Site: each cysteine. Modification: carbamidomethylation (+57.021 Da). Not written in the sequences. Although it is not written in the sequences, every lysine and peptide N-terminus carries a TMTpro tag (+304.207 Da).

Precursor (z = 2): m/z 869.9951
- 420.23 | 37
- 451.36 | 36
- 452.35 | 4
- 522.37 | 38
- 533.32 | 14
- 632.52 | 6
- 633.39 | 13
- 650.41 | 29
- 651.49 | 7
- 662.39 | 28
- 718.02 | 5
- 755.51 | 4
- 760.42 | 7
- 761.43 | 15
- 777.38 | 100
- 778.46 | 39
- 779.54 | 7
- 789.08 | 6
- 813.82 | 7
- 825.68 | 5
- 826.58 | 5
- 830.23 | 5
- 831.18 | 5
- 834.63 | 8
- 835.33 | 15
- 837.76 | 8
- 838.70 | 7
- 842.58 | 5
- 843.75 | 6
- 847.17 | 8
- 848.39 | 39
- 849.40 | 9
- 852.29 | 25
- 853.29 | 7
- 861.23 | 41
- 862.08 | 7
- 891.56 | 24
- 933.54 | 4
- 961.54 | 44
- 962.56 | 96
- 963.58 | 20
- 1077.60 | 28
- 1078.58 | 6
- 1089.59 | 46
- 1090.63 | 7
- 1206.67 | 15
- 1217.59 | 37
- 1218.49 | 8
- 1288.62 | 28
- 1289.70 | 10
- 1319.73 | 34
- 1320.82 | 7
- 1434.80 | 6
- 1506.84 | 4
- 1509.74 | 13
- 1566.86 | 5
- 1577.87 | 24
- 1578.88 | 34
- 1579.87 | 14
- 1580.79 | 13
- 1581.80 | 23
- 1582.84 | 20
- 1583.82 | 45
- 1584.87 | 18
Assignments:
- y1, 451.36
- y2, 522.37
- y3, 650.41
- y5, 891.56
- y6, 962.56
- y7, 1077.60
- y8, 1206.67
- y9, 1319.73
- b1, 420.23
- b2, 533.32
- b3, 662.39
- b4, 777.38
- b5, 848.39
- b6, 961.54
- b7, 1089.59
- b8, 1217.59
- b9, 1288.62
- y3-H2O, 632.52
- y3-NH3, 633.39
- y4-H2O, 760.42
- y4-NH3, 761.43
- a6, 933.54
- prec-H2O++, 861.23
- y1 13C, 452.35
- y3 13C, 651.49
- b5 13C, 849.40
- y6 13C, 963.58
- y7 13C, 1078.58
- b7 13C, 1090.63
- b8 13C, 1218.49
- b9 13C, 1289.70
- y9 13C, 1320.82
Best match: DLEDALQQAK
Confidence: near certain
Modifications: only the fixed ones
Elemental formula: C63[13C]14H129N15[15N]4O25
Calculated mass: 1737.9758 Da
Mass error: -0.1 ppm
Share of listed intensity explained: 67%
Bond coverage: 9 of 9
Protein match: Keratin, type II cytoskeletal 1 (KRT1, P04264)
Residues whose order the peaks leave open: none

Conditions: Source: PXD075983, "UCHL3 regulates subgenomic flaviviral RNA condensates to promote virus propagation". Taxonomy: Homo sapiens. Experimental condition: strain: HEK293; material: streptavidin pulldown of cell lysate; extract: biotinylated proteins (BASU proximity labelling, streptavidin enrichment); mixed conditions: ZIKV sfRNA-BoxB or control RNA motif, Zika virus or mock infection. The peptides result from digestion with trypsin. The peptide ions were fragmented by CID; the mass spectrometer was Q Exactive HF. Fragment masses are of low resolution, good to about 0.5 m/z.